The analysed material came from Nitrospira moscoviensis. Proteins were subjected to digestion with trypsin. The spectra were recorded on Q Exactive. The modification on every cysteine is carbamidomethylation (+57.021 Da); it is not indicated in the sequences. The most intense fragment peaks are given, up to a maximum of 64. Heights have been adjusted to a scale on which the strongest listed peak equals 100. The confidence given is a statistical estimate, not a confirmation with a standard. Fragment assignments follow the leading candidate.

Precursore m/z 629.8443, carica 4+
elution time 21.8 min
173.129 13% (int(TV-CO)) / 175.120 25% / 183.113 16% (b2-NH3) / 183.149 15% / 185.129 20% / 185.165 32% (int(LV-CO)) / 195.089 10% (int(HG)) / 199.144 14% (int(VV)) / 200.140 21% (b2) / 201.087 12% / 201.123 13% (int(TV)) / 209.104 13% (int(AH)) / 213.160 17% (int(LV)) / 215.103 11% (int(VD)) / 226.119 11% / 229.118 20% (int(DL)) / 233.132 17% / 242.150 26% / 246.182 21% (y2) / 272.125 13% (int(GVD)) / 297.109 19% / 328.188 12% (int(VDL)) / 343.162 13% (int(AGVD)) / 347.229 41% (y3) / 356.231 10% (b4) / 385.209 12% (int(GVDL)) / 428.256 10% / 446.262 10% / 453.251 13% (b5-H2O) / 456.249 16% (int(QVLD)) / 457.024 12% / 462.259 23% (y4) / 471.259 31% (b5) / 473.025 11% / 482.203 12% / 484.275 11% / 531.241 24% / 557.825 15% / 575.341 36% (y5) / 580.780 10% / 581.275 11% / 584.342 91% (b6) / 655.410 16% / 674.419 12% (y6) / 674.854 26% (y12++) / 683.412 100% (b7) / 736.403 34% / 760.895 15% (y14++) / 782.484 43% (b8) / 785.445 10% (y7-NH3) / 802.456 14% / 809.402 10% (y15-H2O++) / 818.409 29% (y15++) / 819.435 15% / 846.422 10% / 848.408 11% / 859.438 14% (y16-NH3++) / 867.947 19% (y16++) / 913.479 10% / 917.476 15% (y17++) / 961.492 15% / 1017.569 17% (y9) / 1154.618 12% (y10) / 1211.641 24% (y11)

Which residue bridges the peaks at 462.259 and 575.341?
Delta = 113.082; match: leucine or isoleucine (L/I) (residue mass 113.084).

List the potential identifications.
KAGVDLVVVDTAHGHSQQVLDTVK, probability 0.99

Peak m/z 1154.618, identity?
m/z 1154.618 is due to y10, that is, the last 10 residues (HSQQVLDTVK), charge 1+.

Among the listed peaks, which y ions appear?
y2, y3, y4, y5, y6, y9, y10, y11, y12, y14, y15, y16 and y17.

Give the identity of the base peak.
Peak m/z 683.412 -> b7: the first 7 residues (KAGVDLV), charge 1+.

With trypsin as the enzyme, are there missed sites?
Missed after K1; count 1.